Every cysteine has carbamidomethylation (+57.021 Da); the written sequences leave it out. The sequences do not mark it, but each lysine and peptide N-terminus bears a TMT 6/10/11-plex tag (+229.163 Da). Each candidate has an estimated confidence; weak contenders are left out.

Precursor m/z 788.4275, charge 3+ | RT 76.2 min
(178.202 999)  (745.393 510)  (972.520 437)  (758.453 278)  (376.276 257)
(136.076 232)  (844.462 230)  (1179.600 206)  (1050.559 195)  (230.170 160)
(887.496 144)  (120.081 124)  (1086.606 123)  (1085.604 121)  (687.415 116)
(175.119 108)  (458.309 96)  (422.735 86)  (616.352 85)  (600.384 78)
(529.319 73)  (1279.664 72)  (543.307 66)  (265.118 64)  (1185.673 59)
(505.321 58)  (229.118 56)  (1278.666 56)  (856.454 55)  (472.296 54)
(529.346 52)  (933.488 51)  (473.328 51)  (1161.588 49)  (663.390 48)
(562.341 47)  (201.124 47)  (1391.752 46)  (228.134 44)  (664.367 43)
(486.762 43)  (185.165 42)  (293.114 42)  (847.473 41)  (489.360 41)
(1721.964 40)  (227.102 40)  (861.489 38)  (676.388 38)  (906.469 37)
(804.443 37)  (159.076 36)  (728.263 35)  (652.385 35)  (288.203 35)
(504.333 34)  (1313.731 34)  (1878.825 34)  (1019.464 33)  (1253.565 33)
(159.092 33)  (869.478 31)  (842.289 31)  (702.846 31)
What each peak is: 175.12 is y_1 +R, 288.20 is y_2 +I, 458.31 is y_4 +GL, 529.35 is y_5 +A, 600.38 is y_6 +A, 687.42 is y_7 +S, 758.45 is y_8 +A, 887.50 is y_9 +E, 1050.56 is y_10 +Y, 1179.60 is y_11 +E, 1278.67 is y_12 +V, 1391.75 is y_13 +L, 472.30 is b_2 +LE, 529.32 is b_3 +G, 616.35 is b_4 +S, 745.39 is b_5 +E, 844.46 is b_6 +V, 972.52 is b_7 +Q, 1085.60 is b_8 +L, 869.48 is y_9-H2O, 1161.59 is y_11-H2O, 159.08 is int. AS, 201.12 is int. EV-CO, 228.13 is int. VQ, 229.12 is int. EV, 265.12 is int. EY-CO, 293.11 is int. EY, 136.08 is imm(Y), 230.17 is intact tag, 1086.61 is b_8 iso1, 1279.66 is y_12 iso1
Proposed sequence: LEGSEVQLVEYEASAAGLIR
Estimated confidence: confident, 99%
Lower-ranked matches: none
Modifications: only the fixed ones
Precursor error: +1.0 ppm
Explained intensity: 59%
Bond coverage: 17 of 19
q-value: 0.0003
Taxon: Mus musculus
Precursor neutral mass: 2362.261 Da
Order not fixed by the main ion series: L1-E2, G17-L18

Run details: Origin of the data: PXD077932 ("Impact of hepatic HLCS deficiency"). The specimen is from Mus musculus. Enzymatic digestion was performed using trypsin. The instrument was Orbitrap Fusion Lumos, and the fragmentation method was HCD.